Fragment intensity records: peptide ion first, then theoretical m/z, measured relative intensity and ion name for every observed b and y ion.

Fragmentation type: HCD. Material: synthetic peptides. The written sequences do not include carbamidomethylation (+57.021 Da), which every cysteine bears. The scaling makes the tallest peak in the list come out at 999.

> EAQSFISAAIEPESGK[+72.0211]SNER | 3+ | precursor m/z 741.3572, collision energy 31
175.119 379 y1
304.162 77 y2
353.180 37 y5^2
381.691 23 y6^2
418.204 51 y3
489.728 22 y8^2
505.237 157 y4
538.254 752 y9^2
563.246 64 b5
676.330 54 b6
705.353 59 y5
762.374 220 y6
763.362 133 b7
830.413 16 y15^2
834.399 69 b8
849.406 347 y7
902.934 16 b17^2
905.436 155 b9
978.449 132 y8
1011.492 3 y18^2
1018.520 37 b10
1075.501 999 y9
1204.544 95 y10
1244.616 6 b12
1317.628 17 y11
1388.665 11 y12
1459.702 5 y13

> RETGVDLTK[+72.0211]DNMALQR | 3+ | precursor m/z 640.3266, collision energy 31
175.119 999 y1
303.178 207 y2
416.262 211 y3
436.727 17 b8^2
444.220 49 b4
487.299 355 y4
524.266 15 y8^2
543.289 294 b5
574.790 40 y9^2
594.299 28 b10^2
618.339 82 y5
631.332 36 y10^2
651.320 50 b11^2
658.315 445 b6
716.840 43 b12^2
732.382 171 y6
752.359 147 b13^2
766.891 79 y13^2
771.400 257 b7
847.409 491 y7
872.447 290 b8
1047.525 113 y8
1072.563 19 b9
1148.573 35 y9
1187.590 55 b10
1432.674 5 b12

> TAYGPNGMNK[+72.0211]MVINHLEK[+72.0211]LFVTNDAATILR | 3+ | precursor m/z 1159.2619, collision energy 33
173.092 379 b2
175.119 789 y1
288.203 153 y2
401.287 132 y3
644.409 803 y6
759.436 169 y7
873.479 311 y8
974.527 824 y9
1014.050 165 y17^2
1073.595 999 y10
1220.663 971 y11
1333.747 481 y12
1662.906 379 y14

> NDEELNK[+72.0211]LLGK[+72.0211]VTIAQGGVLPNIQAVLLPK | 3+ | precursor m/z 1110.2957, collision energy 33
147.113 311 y1
230.077 155 b2
244.166 636 y2
357.250 166 y3
359.120 161 b3
470.334 138 y4
488.162 204 b4
546.842 147 y10^2
569.402 113 y5
601.246 135 b5
640.439 90 y6
715.289 113 b6
768.498 83 y7
881.582 126 y8
915.405 235 b7
1028.490 228 b8
1092.678 999 y10
1141.573 212 b9
1205.762 382 y11
1398.711 175 b11
1418.873 217 y14
1617.969 98 y16

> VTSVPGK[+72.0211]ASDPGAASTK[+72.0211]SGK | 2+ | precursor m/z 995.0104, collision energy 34
201.123 113 b2
204.134 35 y2
288.155 47 b3
291.166 71 y3
491.282 57 y4
592.330 27 y5
679.362 100 y6
699.349 34 b15^2
750.399 72 y7
801.902 298 y16^2
812.451 20 b8
821.436 21 y8
878.458 47 y9
975.511 999 y10
1090.537 102 y11
1177.570 154 y12
1248.607 179 y13
1505.744 36 y15
1602.797 308 y16

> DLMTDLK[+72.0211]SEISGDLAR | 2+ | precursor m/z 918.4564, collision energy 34
175.119 219 y1
229.118 449 b2
246.156 52 y2
359.240 242 y3
360.159 109 b3
461.206 110 b4
474.267 25 y4
531.289 122 y5
576.233 80 b5
618.321 354 y6
689.317 56 b6
731.405 250 y7
860.447 187 y8
947.479 999 y9
1147.595 659 y10
1260.679 226 y11
1375.706 268 y12
1476.754 221 y13
1607.795 40 y14

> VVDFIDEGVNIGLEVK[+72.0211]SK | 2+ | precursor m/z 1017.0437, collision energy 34
147.113 77 y1
199.144 346 b2
234.145 193 y2
314.171 999 b3
434.261 511 y3
461.239 173 b4
533.329 284 y4
574.324 37 b5
662.372 223 y5
689.350 38 b6
775.456 96 y6
832.477 469 y7
945.562 107 y8
974.483 32 b9
1059.604 187 y9
1215.694 85 y11
1344.737 70 y12
1459.764 80 y13

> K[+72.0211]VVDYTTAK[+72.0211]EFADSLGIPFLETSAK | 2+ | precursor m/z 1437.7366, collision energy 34
147.113 42 y1
300.192 153 b2
305.182 50 y3
399.260 98 b3
406.230 199 y4
514.287 137 b4
535.272 108 y5
648.356 113 y6
677.350 52 b5
795.425 46 y7
892.477 999 y8
1062.583 169 y10
1175.667 50 y11
1262.699 78 y12
1377.726 47 y13
1448.763 50 y14
1595.832 63 y15